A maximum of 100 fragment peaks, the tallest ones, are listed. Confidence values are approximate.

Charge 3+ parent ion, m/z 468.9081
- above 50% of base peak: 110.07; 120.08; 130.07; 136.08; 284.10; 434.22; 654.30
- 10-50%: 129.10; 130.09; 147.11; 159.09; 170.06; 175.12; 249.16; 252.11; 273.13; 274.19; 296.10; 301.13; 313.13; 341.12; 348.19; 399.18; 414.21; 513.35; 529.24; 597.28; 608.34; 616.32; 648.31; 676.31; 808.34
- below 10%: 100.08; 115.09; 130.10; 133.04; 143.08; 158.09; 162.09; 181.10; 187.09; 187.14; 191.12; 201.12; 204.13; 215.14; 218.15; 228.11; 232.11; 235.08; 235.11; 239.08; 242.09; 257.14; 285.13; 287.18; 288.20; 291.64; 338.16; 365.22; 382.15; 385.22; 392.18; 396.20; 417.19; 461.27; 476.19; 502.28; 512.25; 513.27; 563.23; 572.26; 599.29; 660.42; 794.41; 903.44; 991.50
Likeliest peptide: HYLDFINHFAK
Confidence: 0.99
Elemental formula: C68H93N17O16 | Mass error: +2.7 ppm | Bonds covered: 9 of 10 | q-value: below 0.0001 | Order not shown by the fragments: H1-Y2
Fragment matches: Imm-H at 110.07 | Imm-F at 120.08 | Imm-Y at 136.08 | b4 at 529.24 | b2 at 301.13 | y1-H2O at 129.10 | a2 at 273.13 | b5 at 676.31 | y1-NH3 at 130.09 | int(NHF) at 399.18 | y1 at 147.11 | y5 at 616.32 | a5 at 648.31 | b3 at 414.21 | y4 at 502.28 | y3 at 365.22 | b7 at 903.44 | b3-H2O at 396.20 | y5-NH3 at 599.29 | y2 at 218.15 | int(YLD) at 392.18 | y8 at 991.50 | y2-NH3 at 201.12

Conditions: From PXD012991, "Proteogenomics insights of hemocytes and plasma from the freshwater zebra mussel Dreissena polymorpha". The sample under study is from Dreissena polymorpha. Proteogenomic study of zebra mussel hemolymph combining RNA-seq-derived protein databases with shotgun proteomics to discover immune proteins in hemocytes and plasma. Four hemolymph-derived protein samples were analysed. enzyme=trypsin. Instrument used: Q Exactive.